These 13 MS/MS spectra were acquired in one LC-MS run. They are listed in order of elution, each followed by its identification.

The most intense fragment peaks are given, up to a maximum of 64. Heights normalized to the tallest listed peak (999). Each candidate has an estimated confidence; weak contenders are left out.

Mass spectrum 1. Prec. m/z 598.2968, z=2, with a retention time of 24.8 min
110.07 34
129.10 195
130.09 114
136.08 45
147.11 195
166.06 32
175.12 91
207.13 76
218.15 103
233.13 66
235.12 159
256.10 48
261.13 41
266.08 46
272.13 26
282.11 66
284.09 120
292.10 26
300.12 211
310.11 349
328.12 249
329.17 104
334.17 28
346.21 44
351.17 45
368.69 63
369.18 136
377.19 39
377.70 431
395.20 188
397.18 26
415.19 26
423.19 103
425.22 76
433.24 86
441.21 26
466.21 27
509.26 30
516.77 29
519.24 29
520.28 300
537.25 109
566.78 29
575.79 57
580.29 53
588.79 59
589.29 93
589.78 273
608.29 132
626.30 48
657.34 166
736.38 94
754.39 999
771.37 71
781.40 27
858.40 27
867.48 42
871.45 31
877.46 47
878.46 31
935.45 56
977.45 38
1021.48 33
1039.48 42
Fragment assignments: 175.12 [y1] | 425.22 [y3] | 781.40 [y6] | 1039.48 [y8] | 415.19 [b3] | 771.37 [b6] | 858.40 [b7] | 1021.48 [b8] | 377.19 [b6-18(2+)] | 589.29 [prec-18(2+)] | 589.78 [prec-17(2+)] | 136.08 [imm(Y)]
Peptide call: REEQVESYR - fairly confident, 90%

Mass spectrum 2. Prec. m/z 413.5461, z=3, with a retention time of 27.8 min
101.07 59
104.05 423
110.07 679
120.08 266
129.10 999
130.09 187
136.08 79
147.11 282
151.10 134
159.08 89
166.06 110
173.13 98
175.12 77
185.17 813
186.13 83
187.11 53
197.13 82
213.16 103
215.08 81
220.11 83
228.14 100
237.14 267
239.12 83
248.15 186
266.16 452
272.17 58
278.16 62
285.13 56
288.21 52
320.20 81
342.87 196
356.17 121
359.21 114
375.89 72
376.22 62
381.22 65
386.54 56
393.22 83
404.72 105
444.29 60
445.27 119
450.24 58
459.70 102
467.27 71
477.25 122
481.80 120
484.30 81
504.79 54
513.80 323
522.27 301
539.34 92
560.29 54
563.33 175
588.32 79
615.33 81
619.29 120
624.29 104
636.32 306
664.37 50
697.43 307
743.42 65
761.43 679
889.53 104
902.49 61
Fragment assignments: 147.11 [y1] | 278.16 [y2] | 477.25 [y4] | 624.29 [y5] | 484.30 [b4] | 129.10 [y1-18] | 130.09 [y1-17] | 560.29 [y5-64] | 467.27 [b4-17] | 101.07 [imm(Q)] | 104.05 [imm(M)]
Peptide call: KLNQMM(+15.99)AQMK - fairly confident, 90%

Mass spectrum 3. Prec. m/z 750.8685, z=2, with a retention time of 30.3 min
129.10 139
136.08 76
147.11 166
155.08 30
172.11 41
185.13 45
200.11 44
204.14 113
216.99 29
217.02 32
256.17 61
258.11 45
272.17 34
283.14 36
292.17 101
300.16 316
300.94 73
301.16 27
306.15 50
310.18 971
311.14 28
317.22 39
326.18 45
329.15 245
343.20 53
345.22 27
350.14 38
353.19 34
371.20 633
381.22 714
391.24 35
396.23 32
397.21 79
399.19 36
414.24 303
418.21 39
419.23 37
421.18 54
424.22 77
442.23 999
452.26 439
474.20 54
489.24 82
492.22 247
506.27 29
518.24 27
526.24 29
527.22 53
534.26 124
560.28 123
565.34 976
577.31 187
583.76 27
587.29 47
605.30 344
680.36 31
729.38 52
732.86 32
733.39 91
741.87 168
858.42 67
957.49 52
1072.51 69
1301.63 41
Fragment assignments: 147.11 [y1] | 204.14 [y2] | 317.22 [y3] | 729.38 [y7] | 858.42 [y8] | 957.49 [y9] | 1072.51 [y10] | 1301.63 [y12] | 200.11 [b2] | 301.16 [b3] | 129.10 [y1-18] | 283.14 [b3-18] | 526.24 [b5-18] | 527.22 [b5-17] | 518.24 [b10-18(2+)] | 583.76 [b11-18(2+)] | 172.11 [a2] | 741.87 [prec-18(2+)]
Peptide call: QATQDVESGHMIGK - fairly confident, 90%

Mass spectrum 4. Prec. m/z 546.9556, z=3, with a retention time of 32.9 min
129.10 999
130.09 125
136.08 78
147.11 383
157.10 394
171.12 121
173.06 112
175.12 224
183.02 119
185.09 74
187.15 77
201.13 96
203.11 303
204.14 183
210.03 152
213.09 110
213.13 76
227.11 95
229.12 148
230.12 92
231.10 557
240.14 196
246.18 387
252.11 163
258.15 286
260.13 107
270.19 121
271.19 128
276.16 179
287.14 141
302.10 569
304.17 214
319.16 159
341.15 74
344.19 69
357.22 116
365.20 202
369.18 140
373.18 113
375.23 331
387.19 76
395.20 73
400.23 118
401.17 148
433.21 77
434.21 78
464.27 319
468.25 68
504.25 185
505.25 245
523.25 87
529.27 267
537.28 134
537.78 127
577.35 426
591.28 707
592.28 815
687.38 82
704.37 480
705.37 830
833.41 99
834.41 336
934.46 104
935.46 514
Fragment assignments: 147.11 [y1] | 395.20 [y3] | 252.11 [b2] | 365.20 [b3] | 464.27 [b4] | 577.35 [b5] | 129.10 [y1-18] | 130.09 [y1-17] | 505.25 [y4-18]
Peptide call: NHIVLPENAQQTM(+15.99)K - fairly confident, 90%
Probable co-eluting peptide: GVTELSAEER (2+, m/z 545.78): 157.10 [b2] | 175.12 [y1] | 258.15 [b3] | 304.17 [y2] | 387.19 [b4] | 433.21 [y3] | 504.25 [y4] | 591.28 [y5] | 704.37 [y6] | 833.41 [y7] | 934.46 [y8]

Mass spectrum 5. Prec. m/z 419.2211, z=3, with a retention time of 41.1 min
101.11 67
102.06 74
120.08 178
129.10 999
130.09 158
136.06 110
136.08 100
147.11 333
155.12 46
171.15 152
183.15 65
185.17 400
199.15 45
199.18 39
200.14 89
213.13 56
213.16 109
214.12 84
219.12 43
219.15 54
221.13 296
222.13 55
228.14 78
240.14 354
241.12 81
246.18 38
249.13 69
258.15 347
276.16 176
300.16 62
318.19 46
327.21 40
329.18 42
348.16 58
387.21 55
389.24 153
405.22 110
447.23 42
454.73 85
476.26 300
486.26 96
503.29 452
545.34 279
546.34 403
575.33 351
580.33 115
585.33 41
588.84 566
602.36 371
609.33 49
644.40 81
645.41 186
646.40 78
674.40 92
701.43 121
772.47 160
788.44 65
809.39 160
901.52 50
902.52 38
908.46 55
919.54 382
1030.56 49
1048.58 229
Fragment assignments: 147.11 [y1] | 809.39 [y6] | 908.46 [y7] | 454.73 [y7(2+)] | 249.13 [b2] | 129.10 [y1-18] | 130.09 [y1-17] | 221.13 [a2] | 101.11 [imm(K)] | 102.06 [imm(E)] | 120.08 [imm(F)]
Peptide call: TFVVDEDRFK - fairly confident, 90%

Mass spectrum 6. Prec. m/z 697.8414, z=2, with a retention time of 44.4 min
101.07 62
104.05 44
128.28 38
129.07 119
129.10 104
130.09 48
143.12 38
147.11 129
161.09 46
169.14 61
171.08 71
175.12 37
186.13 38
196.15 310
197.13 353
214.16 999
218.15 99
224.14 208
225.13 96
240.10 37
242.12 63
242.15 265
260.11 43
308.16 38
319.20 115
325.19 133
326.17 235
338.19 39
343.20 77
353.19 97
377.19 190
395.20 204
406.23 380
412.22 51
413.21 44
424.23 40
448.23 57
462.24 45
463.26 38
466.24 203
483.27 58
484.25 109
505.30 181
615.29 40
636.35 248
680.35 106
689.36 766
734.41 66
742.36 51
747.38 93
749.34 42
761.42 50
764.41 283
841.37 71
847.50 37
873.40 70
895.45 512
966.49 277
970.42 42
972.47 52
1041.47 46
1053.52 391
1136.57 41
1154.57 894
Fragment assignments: 147.11 [y1] | 218.15 [y2] | 319.20 [y3] | 406.23 [y4] | 505.30 [y5] | 636.35 [y6] | 764.41 [y7] | 225.13 [b2] | 326.17 [b3] | 413.21 [b4] | 484.25 [b5] | 129.10 [y1-18] | 130.09 [y1-17] | 747.38 [y7-17] | 308.16 [b3-18] | 395.20 [b4-18] | 466.24 [b5-18] | 197.13 [a2] | 101.07 [imm(Q)] | 104.05 [imm(M)]
Peptide call: (-17.03)-QITSAM(+15.99)QMVSTAK - fairly confident, 90%

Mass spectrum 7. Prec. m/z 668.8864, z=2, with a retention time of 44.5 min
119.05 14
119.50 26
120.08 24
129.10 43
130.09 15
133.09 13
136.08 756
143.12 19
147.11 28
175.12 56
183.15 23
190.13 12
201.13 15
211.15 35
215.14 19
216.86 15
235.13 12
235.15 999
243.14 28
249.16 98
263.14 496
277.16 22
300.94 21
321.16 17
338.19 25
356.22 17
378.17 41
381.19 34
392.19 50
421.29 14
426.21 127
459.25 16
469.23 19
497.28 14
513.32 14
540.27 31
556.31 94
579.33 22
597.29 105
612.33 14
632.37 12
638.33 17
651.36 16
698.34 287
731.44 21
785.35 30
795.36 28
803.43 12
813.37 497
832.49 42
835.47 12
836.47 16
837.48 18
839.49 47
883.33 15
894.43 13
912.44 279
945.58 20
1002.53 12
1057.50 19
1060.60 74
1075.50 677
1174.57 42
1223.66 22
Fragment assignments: 147.11 [y1] | 632.37 [y5] | 731.44 [y6] | 832.49 [y7] | 945.58 [y8] | 1060.60 [y9] | 1223.66 [y10] | 612.33 [y10(2+)] | 277.16 [b2] | 392.19 [b3] | 129.10 [y1-18] | 130.09 [y1-17] | 249.16 [a2] | 136.08 [imm(Y)]
Peptide call: IYDLTVEDLKK - fairly confident, 90%
Probable co-eluting peptide: YVYVDTGAMYR (2+, m/z 669.32): 175.12 [y1] | 263.14 [b2] | 338.19 [y2] | 426.21 [b3] | 469.23 [y3] | 540.27 [y4] | 597.29 [y5] | 698.34 [y6] | 813.37 [y7] | 912.44 [y8] | 1075.50 [y9] | 1174.57 [y10]

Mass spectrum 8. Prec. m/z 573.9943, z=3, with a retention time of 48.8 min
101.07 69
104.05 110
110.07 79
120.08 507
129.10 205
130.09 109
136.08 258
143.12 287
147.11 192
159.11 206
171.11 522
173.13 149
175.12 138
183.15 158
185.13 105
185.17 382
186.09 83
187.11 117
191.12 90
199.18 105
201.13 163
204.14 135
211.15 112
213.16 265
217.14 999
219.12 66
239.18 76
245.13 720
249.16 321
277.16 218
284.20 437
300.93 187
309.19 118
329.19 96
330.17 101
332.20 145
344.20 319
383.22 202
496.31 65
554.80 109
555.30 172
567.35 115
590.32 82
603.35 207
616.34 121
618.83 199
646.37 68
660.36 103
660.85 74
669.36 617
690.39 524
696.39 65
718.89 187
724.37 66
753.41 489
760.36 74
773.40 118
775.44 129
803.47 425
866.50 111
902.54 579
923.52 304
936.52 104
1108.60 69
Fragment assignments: 175.12 [y1] | 383.22 [y3] | 496.31 [y4] | 567.35 [y5] | 696.39 [y6] | 753.41 [y7] | 866.50 [y8] | 923.52 [y9] | 1108.60 [y11] | 554.80 [y11(2+)] | 590.32 [y12(2+)] | 618.83 [y13(2+)] | 669.36 [y14(2+)] | 718.89 [y15(2+)] | 775.44 [y16(2+)] | 171.11 [b2] | 284.20 [b3] | 660.36 [y14-18(2+)] | 660.85 [y14-17(2+)] | 143.12 [a2] | 186.09 [int. GAG] | 329.19 [int. VTGA] | 101.07 [imm(Q)] | 110.07 [imm(H)]
Peptide call: VALVTGAGQGIGEAIAHR - confident, 99%
Probable co-eluting peptide: MIVLSGTIGAGK (2+, m/z 573.84): 147.11 [y1] | 204.14 [y2] | 245.13 [b2] | 332.20 [y4] | 344.20 [b3] | 603.35 [y7] | 690.39 [y8] | 803.47 [y9] | 902.54 [y10]

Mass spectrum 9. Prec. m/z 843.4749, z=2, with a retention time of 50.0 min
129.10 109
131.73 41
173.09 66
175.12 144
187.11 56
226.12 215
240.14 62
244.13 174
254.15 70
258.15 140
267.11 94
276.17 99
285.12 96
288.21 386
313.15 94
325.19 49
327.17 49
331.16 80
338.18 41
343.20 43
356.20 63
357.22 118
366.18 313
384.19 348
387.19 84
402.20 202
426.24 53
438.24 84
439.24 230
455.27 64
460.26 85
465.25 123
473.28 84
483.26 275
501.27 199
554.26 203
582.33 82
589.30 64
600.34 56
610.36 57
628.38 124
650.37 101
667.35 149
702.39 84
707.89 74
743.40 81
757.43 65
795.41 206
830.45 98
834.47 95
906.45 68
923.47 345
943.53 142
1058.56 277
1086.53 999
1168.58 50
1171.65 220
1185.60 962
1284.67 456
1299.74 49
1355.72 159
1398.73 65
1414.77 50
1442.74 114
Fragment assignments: 175.12 [y1] | 288.21 [y2] | 460.26 [y4] | 589.30 [y5] | 702.39 [y6] | 830.45 [y7] | 943.53 [y8] | 1058.56 [y9] | 1171.65 [y10] | 1299.74 [y11] | 650.37 [y11(2+)] | 1414.77 [y12] | 707.89 [y12(2+)] | 757.43 [y13(2+)] | 173.09 [b2] | 387.19 [b4] | 628.38 [b6] | 743.40 [b7] | 1398.73 [b13] | 254.15 [b3-18] | 610.36 [b6-18] | 834.47 [prec-18(2+)] | 343.20 [int. VDK]
Peptide call: ATVDKLDLQLEGDLR - fairly confident, 90%
Probable co-eluting peptide: GSVSAVVYQQLDYTR (2+, m/z 843.44): 244.13 [b3] | 276.17 [y2] | 331.16 [b4] | 402.20 [b5] | 439.24 [y3] | 501.27 [b6] | 554.26 [y4] | 600.34 [b7] | 667.35 [y5] | 795.41 [y6] | 923.47 [y7] | 1086.53 [y8] | 1185.60 [y9] | 1284.67 [y10] | 1355.72 [y11] | 1442.74 [y12]

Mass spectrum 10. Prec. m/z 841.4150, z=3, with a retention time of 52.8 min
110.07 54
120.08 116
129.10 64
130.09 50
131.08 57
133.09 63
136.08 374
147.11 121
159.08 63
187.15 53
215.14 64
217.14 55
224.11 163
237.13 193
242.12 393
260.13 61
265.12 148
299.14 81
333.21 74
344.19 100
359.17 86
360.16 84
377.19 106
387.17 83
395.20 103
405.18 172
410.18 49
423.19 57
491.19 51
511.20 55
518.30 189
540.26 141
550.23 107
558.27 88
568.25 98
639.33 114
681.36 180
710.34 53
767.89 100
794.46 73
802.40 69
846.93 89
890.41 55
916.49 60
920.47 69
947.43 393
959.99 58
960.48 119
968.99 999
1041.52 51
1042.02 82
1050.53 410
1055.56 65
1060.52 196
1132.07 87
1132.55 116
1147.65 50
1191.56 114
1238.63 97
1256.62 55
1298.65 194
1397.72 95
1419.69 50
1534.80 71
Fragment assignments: 147.11 [y1] | 333.21 [y3] | 518.30 [y5] | 681.36 [y6] | 794.46 [y7] | 1055.56 [y9] | 1298.65 [y11] | 1397.72 [y12] | 767.89 [y13(2+)] | 846.93 [y15(2+)] | 920.47 [y16(2+)] | 968.99 [y17(2+)] | 1050.53 [y18(2+)] | 1132.07 [y19(2+)] | 159.08 [b2] | 260.13 [b3] | 423.19 [b4] | 129.10 [y1-18] | 130.09 [y1-17] | 959.99 [y17-18(2+)] | 960.48 [y17-17(2+)] | 1041.52 [y18-18(2+)] | 1042.02 [y18-17(2+)] | 242.12 [b3-18] | 405.18 [b4-18] | 568.25 [b5-18] | 131.08 [a2] | 395.20 [a4] | 237.13 [int. TY-28] | 265.12 [int. TY] | 540.26 [int. PFSAH] | 639.33 [int. PFSAHV] | 110.07 [imm(H)] | 120.08 [imm(F)] | 136.08 [imm(Y)]
Peptide call: GTTYYPFSAHVNENFLYGQSVK - confident, 99%

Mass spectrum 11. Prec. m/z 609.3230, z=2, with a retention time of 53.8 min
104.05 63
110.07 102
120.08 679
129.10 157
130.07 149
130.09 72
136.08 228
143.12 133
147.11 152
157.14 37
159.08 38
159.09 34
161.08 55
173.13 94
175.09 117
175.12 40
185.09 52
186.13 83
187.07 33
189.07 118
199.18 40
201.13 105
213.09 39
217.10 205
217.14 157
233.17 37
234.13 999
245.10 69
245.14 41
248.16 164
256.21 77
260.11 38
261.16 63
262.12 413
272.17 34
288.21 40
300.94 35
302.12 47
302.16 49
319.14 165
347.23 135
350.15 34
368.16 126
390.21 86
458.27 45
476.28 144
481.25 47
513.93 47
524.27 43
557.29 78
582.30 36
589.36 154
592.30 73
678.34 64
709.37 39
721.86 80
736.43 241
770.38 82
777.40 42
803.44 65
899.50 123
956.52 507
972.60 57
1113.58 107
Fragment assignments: 147.11 [y1] | 248.16 [y2] | 347.23 [y3] | 476.28 [y4] | 589.36 [y5] | 736.43 [y6] | 899.50 [y7] | 956.52 [y8] | 262.12 [b2] | 319.14 [b3] | 129.10 [y1-18] | 130.09 [y1-17] | 458.27 [y4-18] | 302.12 [b3-17] | 234.13 [a2] | 173.13 [int. VT-28] | 201.13 [int. VT] | 233.17 [int. FI-28] | 261.16 [int. FI] | 368.16 [int. FGY] | 390.21 [int. FIE] | 481.25 [int. GYFI] | 120.08 [imm(F)] | 136.08 [imm(Y)]
Peptide call: NFGYFIEVTK - confident, 99%

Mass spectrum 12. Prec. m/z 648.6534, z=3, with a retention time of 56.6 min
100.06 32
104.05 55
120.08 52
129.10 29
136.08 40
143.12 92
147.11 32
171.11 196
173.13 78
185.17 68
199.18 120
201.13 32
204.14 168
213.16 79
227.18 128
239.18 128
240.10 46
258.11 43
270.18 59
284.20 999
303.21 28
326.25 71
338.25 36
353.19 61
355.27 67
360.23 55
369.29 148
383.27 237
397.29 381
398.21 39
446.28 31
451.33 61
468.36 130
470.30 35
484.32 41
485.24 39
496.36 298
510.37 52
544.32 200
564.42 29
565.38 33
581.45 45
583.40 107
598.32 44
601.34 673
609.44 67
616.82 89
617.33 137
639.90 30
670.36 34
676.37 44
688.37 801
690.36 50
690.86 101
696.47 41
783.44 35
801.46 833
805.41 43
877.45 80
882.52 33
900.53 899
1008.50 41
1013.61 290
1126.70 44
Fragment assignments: 446.28 [y4] | 676.37 [y6] | 805.41 [y7] | 877.45 [b7] | 1008.50 [b8] | 104.05 [imm(M)] | 136.08 [imm(Y)]
Peptide call: RIDTLYDMMETEVTAR - fairly confident, 90%
Probable co-eluting peptide: GLLIVLSGPSGVGK (2+, m/z 648.91): 147.11 [y1] | 171.11 [b2] | 204.14 [y2] | 284.20 [b3] | 303.21 [y3] | 360.23 [y4] | 397.29 [b4] | 496.36 [b5] | 544.32 [y6] | 601.34 [y7] | 609.44 [b6] | 688.37 [y8] | 696.47 [b7] | 801.46 [y9] | 900.53 [y10] | 1013.61 [y11] | 1126.70 [y12]

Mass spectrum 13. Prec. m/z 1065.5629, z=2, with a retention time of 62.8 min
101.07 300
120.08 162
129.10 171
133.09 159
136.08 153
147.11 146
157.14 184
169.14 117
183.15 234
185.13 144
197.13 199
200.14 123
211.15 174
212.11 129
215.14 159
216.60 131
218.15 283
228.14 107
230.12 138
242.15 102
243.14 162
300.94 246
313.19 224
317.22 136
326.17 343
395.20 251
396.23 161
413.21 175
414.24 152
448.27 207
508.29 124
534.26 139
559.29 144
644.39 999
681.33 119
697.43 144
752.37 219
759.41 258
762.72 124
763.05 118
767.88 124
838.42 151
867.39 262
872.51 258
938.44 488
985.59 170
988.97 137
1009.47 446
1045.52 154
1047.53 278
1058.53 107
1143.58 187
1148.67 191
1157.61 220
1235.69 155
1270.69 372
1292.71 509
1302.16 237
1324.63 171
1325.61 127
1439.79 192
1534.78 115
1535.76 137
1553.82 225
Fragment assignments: 147.11 [y1] | 218.15 [y2] | 317.22 [y3] | 448.27 [y4] | 644.39 [y6] | 759.41 [y7] | 872.51 [y8] | 985.59 [y9] | 1235.69 [y11] | 1292.71 [y12] | 1439.79 [y13] | 1553.82 [y14] | 185.13 [b2] | 313.19 [b3] | 414.24 [b4] | 838.42 [b7] | 129.10 [y1-18] | 200.14 [y2-18] | 396.23 [b4-18] | 559.29 [b5-18] | 157.14 [a2] | 326.17 [int. LDP] | 101.07 [imm(Q)] | 120.08 [imm(F)] | 136.08 [imm(Y)]
Peptide call: ALQTYNFGSYILDPVMVAK - confident, 99%

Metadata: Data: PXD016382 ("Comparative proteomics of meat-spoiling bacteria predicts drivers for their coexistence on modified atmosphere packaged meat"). Experimental condition: material: bacterial cells; medium: meat simulation medium; time: exponential growth phase. Protein digestion was performed with trypsin. MS/MS on Q Exactive HF-X, fragmentation by HCD.